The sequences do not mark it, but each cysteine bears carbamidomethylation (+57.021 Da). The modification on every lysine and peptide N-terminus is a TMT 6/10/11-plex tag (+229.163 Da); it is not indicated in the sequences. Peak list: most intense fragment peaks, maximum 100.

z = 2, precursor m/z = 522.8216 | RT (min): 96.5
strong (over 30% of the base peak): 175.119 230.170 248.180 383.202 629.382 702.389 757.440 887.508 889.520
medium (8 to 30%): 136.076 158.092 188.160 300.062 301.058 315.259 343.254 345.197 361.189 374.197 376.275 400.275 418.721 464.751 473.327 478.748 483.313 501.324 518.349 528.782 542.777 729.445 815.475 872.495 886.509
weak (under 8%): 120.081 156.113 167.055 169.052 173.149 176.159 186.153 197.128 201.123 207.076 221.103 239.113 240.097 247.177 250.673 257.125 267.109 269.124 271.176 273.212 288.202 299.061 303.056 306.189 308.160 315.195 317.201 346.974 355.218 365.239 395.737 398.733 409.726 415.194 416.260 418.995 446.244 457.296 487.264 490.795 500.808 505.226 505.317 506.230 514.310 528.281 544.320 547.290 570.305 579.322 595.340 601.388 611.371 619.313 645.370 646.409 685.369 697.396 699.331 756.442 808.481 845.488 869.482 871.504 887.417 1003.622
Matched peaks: 175.119 -> y1 +R, 288.202 -> y2 +I, 416.260 -> y3 +Q, 544.320 -> y4 +Q, 645.370 -> y5 +T, 702.389 -> y6 +G, 343.254 -> b1 +I, 400.275 -> b2 +G, 501.324 -> b3 +T, 629.382 -> b4 +Q, 757.440 -> b5 +Q, 158.092 -> y1-17, 271.176 -> y2-17, 685.369 -> y6-17, 483.313 -> b3-18, 611.371 -> b4-18, 315.259 -> a1, 473.327 -> a3, 601.388 -> a4, 729.445 -> a5, 514.310 -> precursor-17(2+), 415.194 -> int. GTQQ, 230.170 -> whole tag
Ranked matches:
  IGTQQIR: high, 99%
Modified residues: only the fixed ones | Chemical formula: C42[13C]4H82N13[15N]O13 | Theoretical neutral mass: 1043.6290 Da | Error: -0.4 ppm | Cleavages seen: 6 of 6 | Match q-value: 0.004 | Observed mass: 1043.629 Da | Peptide ends: one end was not made by the enzyme

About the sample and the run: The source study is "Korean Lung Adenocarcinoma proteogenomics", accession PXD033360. Source species: Homo sapiens. Experimental condition: material: lung tissue; clinical group: never-smoker lung adenocarcinoma without EGFR or ALK alteration; extract: tryptic peptides, high-pH reversed-phase fraction, global proteome; fraction: 23. Proteins were digested with trypsin. Mass spectrometer Q Exactive, fragmentation HCD.